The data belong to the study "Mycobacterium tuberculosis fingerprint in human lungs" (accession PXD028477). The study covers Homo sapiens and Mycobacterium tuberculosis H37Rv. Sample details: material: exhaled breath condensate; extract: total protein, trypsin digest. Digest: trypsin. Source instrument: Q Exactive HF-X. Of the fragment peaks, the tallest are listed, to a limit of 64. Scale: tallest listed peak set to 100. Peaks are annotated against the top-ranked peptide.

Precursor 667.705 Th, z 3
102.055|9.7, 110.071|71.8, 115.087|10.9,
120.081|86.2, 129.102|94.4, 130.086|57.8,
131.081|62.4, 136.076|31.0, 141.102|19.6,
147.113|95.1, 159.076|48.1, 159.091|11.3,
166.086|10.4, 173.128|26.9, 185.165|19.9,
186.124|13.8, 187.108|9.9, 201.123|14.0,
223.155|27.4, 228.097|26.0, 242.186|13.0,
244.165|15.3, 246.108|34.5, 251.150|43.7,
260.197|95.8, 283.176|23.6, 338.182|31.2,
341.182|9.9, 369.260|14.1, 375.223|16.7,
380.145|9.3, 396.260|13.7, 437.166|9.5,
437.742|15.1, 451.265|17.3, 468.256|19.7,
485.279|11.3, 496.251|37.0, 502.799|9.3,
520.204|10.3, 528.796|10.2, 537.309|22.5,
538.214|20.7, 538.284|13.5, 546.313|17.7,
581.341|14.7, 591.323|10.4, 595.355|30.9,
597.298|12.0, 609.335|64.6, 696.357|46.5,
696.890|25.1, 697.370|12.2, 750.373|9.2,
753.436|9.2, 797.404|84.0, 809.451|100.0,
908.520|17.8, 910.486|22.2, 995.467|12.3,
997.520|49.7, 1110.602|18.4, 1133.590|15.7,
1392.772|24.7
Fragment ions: 110.071 (immonium H), 129.102 (y1-H2O), 130.086 (y1-NH3), 131.081 (a2), 136.076 (immonium Y), 147.113 (y1), 159.076 (b2), 173.128 (int SL-CO), 201.123 (int SL), 223.155 (int LH-CO), 228.097 (b3-H2O), 242.186 (y2-H2O), 246.108 (b3), 251.150 (int LH), 260.197 (y2), 283.176 (int PK[Carbamidomethyl]), 338.182 (int SLH), 341.182 (b4-H2O), 375.223 (y3), 380.145 (int TYD), 396.260 (int LPK[Carbamidomethyl]), 437.166 (int GTYD), 437.742 (b8-NH3²⁺), 451.265 (int SLHL), 468.256 (a5), 496.251 (b5), 502.799 (b9²⁺), 537.309 (b10-H2O²⁺), 538.284 (y4), 546.313 (b10²⁺), 581.341 (a6), 591.323 (b6-H2O), 609.335 (b6), 696.357 (y6), 696.890 (y12²⁺), 753.436 (y13²⁺), 797.404 (y7), 910.486 (y8), 997.520 (y9), 1110.602 (y10), 1392.772 (y12)
Top candidate: SASLHLPK[Carbamidomethyl]LSITGTYDLK (prob. 75%)